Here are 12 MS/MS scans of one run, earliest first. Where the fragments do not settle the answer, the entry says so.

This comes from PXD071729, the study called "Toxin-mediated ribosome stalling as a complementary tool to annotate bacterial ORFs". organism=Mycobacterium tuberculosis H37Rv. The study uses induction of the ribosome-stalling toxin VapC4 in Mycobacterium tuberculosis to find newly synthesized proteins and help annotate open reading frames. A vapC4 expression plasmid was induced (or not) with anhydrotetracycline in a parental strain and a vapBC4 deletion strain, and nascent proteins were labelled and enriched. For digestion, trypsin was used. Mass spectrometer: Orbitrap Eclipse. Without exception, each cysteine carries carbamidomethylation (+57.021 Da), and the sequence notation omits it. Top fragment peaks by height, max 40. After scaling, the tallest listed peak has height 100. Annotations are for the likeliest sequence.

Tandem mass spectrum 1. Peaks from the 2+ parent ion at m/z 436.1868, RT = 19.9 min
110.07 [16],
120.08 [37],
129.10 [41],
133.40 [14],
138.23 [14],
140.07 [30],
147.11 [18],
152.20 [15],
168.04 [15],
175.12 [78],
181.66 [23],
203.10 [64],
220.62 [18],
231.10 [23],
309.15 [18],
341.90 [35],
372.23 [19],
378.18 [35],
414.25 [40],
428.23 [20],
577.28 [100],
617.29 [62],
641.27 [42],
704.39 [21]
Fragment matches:
  175.12 y1
  203.10 a2
  231.10 b2
  577.28 y5-CH4SO
  641.27 y5
ID: TETSM(ox)MR (low); else TETSMM(ox)R (very low)
The doubt is over which residue is modified.
Taxon: Mycobacterium tuberculosis

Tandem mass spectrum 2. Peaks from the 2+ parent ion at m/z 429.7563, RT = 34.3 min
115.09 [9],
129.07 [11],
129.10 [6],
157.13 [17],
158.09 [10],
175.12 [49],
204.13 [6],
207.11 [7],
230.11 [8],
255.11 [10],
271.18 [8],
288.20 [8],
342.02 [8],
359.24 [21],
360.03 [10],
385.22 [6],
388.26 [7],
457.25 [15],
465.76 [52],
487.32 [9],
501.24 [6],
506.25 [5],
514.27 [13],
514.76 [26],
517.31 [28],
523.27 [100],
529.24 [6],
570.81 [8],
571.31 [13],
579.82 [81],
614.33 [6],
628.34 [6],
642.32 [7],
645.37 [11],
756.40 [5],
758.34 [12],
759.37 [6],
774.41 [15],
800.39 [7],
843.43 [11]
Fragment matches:
  115.09 a2
  129.10 y1-H2O
  204.13 y2
  388.26 y4
  487.32 y5
ID: AATQVALGK (high)
Precursor error: +1.1 ppm; Taxon: Mycobacterium tuberculosis; Order not shown by the fragments: A1-Q4, A6-L7, G8-K9
Further peaks fit a co-eluting peptide: GAIDREQSAAIR (3+), giving b2 129.07, y1 175.12, y2 288.20, y3 359.24, y5 517.31, b6 642.32, y6 645.37, y7 774.41

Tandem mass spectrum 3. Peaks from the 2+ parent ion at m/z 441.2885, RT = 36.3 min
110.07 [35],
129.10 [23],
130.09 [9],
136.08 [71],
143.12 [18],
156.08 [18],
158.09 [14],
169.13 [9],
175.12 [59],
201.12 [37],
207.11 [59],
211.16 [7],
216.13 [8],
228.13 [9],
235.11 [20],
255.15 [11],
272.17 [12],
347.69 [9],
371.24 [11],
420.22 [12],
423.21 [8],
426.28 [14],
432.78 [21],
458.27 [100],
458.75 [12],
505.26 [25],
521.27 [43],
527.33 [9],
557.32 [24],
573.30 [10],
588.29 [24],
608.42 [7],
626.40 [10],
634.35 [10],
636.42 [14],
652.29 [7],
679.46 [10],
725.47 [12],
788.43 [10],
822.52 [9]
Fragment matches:
  158.09 y1-NH3
  175.12 y1
  426.28 b4
  432.78 precursor-NH3 2+
  527.33 y5
  608.42 a6
  626.40 y6
  636.42 b6
  725.47 y7
ID: RVVAPLAR (very high)
Precursor error: +2.0 ppm; Taxon: Mycobacterium tuberculosis; Order not shown by the fragments: P5-L6

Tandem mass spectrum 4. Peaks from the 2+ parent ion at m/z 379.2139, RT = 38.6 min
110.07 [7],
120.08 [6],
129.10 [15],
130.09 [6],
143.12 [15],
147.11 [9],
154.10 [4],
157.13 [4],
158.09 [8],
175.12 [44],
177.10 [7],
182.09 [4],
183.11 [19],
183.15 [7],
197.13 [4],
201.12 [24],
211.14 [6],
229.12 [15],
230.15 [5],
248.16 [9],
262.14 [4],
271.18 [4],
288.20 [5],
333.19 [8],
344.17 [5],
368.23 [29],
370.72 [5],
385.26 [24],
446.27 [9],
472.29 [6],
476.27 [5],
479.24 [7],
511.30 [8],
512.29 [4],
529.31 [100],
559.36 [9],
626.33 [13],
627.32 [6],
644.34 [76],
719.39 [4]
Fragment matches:
  158.09 y1-NH3
  175.12 y1
  183.15 internal PL-CO
  201.12 a2
  211.14 internal PL
  229.12 b2
  271.18 y2-NH3
  288.20 y2
  368.23 y3-NH3
  385.26 y3
  472.29 y4
  511.30 y5-H2O
  529.31 y5
  626.33 y6-H2O
  644.34 y6
ID: LDGSPLR (very high)
Precursor error: +0.3 ppm; Taxon: Mycobacterium tuberculosis; Order not shown by the fragments: none

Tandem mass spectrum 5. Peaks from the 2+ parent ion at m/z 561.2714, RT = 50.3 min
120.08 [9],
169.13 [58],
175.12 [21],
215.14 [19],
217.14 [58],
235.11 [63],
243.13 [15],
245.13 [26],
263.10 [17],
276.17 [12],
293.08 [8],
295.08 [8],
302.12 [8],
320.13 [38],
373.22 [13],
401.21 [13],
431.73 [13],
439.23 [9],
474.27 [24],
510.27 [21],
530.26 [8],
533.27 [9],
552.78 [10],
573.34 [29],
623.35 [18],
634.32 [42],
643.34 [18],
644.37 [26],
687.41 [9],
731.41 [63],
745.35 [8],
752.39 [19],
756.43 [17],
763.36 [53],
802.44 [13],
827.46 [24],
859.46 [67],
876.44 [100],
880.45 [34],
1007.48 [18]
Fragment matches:
  175.12 y1
  295.08 b2
  302.12 b3-CH4SO
  401.21 y3
  530.26 y4
  643.34 y5
  756.43 y6
  827.46 y7
ID: M(ox)M(ox)ALLEPER (high)
Precursor error: +2.3 ppm; Taxon: Mycobacterium tuberculosis; Order not shown by the fragments: P7-E8
Further peaks fit a co-eluting peptide: DFGASAVTPTR (2+), giving b2 263.10, y2 276.17, b3 320.13, y3 373.22, y4 474.27, y5 573.34, y6 644.37, y7 731.41, y8 802.44, y9 859.46

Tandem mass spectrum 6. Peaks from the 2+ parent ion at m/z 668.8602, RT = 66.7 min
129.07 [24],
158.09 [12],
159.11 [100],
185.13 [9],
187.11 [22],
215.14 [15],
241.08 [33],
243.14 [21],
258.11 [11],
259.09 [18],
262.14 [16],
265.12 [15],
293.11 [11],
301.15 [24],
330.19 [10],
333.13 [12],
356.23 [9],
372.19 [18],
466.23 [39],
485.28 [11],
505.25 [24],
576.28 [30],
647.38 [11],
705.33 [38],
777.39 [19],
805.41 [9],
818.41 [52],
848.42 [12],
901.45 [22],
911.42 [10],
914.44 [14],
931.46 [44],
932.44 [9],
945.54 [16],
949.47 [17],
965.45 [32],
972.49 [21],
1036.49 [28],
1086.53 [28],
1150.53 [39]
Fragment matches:
  265.12 a2
  293.11 b2
  647.38 y7
  945.54 y10
ID: EYVANLAVTASAK (high)
Precursor error: +1.8 ppm; Taxon: Mycobacterium tuberculosis; Order not shown by the fragments: E1-Y2, A4-L6, A7-K13

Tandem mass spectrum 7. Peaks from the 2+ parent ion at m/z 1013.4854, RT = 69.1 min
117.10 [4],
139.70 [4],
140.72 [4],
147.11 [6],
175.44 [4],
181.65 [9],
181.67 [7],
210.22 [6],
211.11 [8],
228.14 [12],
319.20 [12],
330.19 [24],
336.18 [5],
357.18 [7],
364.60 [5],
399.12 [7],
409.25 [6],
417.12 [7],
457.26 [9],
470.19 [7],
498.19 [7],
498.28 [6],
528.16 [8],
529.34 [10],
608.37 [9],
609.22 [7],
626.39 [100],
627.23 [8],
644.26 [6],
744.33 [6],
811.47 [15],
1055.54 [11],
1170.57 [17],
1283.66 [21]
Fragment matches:
  147.11 y1
  211.11 b2-NH3
  228.14 b2
  319.20 y3
  357.18 b3
  409.25 internal PPIT
  417.12 internal EGDD
  529.34 y5
  608.37 y6-H2O
  626.39 y6
  627.23 b6-NH3
  644.26 b6
  811.47 y8
  1055.54 y10
  1170.57 y11
  1283.66 y12
ID: VQEGDDVLDEDGQPPITAK (very high)
Precursor error: +1.2 ppm; Taxon: Mycobacterium tuberculosis; Order not shown by the fragments: V1-Q2, G4-D6, E10-D11, G12-Q13, P15-I16, T17-A18

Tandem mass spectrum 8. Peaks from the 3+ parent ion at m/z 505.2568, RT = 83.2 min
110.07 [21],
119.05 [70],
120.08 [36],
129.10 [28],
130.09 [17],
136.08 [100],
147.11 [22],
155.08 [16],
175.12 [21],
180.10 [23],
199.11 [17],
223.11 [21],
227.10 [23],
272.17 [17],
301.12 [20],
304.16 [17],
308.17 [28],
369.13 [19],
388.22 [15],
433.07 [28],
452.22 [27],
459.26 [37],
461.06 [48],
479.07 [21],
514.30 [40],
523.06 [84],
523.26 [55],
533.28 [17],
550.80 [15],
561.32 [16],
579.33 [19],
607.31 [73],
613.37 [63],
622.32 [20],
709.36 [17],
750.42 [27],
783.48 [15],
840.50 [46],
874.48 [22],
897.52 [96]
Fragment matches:
  120.08 F immonium
  129.10 y1-H2O
  130.09 y1-NH3
  147.11 y1
  301.12 b3
  304.16 y5 2+
  550.80 y10 2+
  607.31 y5
  874.48 y8
ID: GENIPEPGIPESFK (high)
Precursor error: +1.7 ppm; Taxon: Mycobacterium tuberculosis; Order not shown by the fragments: G1-N3, P5-E6, P7-I9, P10-F13
Further peaks fit a co-eluting peptide: LGGGLVEIPR (2+), giving y1 175.12, y2 272.17, y4 514.30, y5 613.37, y7 783.48, y8 840.50, y9 897.52

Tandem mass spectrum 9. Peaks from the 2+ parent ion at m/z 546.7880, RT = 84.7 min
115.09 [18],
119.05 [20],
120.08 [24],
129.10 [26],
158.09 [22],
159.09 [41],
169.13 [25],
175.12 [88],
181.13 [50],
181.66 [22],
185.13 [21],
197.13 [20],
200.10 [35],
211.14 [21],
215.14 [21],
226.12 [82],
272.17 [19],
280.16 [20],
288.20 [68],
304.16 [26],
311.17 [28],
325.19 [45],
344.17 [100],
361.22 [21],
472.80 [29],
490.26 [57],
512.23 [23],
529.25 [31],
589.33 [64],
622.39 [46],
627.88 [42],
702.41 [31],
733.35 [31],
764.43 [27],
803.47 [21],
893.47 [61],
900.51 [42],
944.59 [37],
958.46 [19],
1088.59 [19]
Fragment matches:
  120.08 F immonium
  158.09 y1-NH3
  175.12 y1
  200.10 b2
  288.20 y2
  764.43 y6
  893.47 y7
ID: AQETLFDLR (very high)
Precursor error: +0.3 ppm; Taxon: Mycobacterium tuberculosis; Order not shown by the fragments: A1-Q2, T4-D7

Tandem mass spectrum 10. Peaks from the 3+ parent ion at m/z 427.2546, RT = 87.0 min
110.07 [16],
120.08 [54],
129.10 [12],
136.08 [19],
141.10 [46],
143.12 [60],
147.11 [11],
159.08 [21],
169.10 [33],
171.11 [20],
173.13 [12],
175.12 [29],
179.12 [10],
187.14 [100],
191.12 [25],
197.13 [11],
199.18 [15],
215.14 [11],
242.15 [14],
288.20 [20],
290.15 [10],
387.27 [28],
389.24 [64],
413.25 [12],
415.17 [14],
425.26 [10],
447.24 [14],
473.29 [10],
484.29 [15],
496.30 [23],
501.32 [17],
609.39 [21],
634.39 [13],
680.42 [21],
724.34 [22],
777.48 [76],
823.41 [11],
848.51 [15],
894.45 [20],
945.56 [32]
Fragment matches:
  110.07 H immonium
  173.13 a2
  175.12 y1
  179.12 y3-H2O 2+
  288.20 y2
ID: TVLIVAHGNSLR (low)
Further peaks fit a co-eluting peptide: TLAVAVYNHYK (3+), giving y1 147.11, b2 215.14, y3 447.24, y5 724.34, y6 823.41, y7 894.45

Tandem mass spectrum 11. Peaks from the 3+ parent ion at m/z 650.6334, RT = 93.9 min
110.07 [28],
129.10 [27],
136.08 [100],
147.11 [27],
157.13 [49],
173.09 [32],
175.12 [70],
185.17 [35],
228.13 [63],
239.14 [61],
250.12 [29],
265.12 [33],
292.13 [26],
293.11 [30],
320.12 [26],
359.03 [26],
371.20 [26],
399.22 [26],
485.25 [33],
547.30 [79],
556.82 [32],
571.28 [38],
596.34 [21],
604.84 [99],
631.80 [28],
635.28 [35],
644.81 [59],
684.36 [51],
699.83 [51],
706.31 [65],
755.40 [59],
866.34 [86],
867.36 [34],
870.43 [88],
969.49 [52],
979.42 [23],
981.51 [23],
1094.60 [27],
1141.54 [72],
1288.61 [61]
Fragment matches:
  175.12 y1
  185.17 a2
  399.22 b4
  635.28 y4
  706.31 y5
  866.34 y6
  979.42 y7
ID: VLDALQSDELCACNWR (high)
Precursor error: +0.6 ppm; Taxon: Mycobacterium tuberculosis; Order not shown by the fragments: V1-A4, L5-E9, C13-W15

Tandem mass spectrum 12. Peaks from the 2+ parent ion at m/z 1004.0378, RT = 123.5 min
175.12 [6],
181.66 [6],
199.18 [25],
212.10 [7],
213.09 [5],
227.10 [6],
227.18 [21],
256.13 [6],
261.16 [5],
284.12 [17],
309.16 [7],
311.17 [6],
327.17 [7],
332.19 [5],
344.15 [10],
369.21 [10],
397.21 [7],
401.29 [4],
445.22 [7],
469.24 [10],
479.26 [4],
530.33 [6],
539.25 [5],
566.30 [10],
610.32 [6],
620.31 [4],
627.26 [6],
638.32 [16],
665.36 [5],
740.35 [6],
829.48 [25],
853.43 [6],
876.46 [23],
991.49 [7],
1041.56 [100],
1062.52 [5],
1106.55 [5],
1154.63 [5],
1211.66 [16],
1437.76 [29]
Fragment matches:
  175.12 y1
  199.18 a2
  213.09 internal DP
  227.10 internal PE
  227.18 b2
  284.12 internal PEG
  344.15 internal LDD
  397.21 internal PEGI
  401.29 y3
  530.33 y4
  829.48 y7
  853.43 b8
  1041.56 y9
  1154.63 y10
  1211.66 y11
  1437.76 y13
ID: LLLDDPEGIPDAVEELLR (very high)
Precursor error: +1.9 ppm; Taxon: Mycobacterium tuberculosis; Order not shown by the fragments: L3-D5, P6-E7, P10-D11, A12-E14